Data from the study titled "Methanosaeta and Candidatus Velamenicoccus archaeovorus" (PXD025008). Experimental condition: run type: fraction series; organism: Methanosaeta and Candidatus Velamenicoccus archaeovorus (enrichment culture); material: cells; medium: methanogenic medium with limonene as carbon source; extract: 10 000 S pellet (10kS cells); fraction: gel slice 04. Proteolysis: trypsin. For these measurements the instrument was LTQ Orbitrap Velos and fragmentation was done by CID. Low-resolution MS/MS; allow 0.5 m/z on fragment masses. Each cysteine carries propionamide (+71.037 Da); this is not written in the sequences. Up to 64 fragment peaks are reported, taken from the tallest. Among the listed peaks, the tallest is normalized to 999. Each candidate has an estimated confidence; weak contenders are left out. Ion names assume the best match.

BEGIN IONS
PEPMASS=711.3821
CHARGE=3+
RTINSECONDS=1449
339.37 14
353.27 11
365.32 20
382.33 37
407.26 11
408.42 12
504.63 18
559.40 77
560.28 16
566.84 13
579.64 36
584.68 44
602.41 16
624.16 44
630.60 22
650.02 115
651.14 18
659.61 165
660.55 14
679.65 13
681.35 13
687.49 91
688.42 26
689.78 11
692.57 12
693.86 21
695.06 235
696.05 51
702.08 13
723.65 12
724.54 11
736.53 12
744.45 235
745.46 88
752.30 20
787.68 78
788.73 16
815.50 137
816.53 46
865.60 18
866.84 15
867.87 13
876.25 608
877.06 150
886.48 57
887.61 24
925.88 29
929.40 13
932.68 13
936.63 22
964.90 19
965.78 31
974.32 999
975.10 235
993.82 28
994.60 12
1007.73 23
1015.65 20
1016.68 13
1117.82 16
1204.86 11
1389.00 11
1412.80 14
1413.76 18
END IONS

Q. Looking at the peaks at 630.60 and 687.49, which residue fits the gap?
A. A gap of 56.89 fits glycine (G), residue mass 57.02.

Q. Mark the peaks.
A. y6 = 630.60 | y7 = 687.49 | y8 = 744.45 | y9 = 815.50 | y10 = 886.48 | y18^2 = 876.25 | y18^3 = 584.68 | y19^2 = 925.88 | y20^2 = 974.32 | b4 = 382.33 | b12^2 = 624.16 | b13^2 = 659.61 | b14^2 = 695.06 | b16^2 = 752.30 | b17^2 = 787.68 | b21^2 = 993.82 | b4-NH3 = 365.32 | y20^3 or y14-NH3^2 = 650.02 | y7 iso1 = 688.42 | y8 iso1 = 745.46 | y9 iso1 = 816.53 | y10 iso1 = 887.61

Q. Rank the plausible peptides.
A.
- GKPVPLKPNADEAAGGAPSVEK - firm

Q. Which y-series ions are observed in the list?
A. y6, y7, y8, y9, y10, y18, y19 and y20.

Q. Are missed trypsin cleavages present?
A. No site was missed.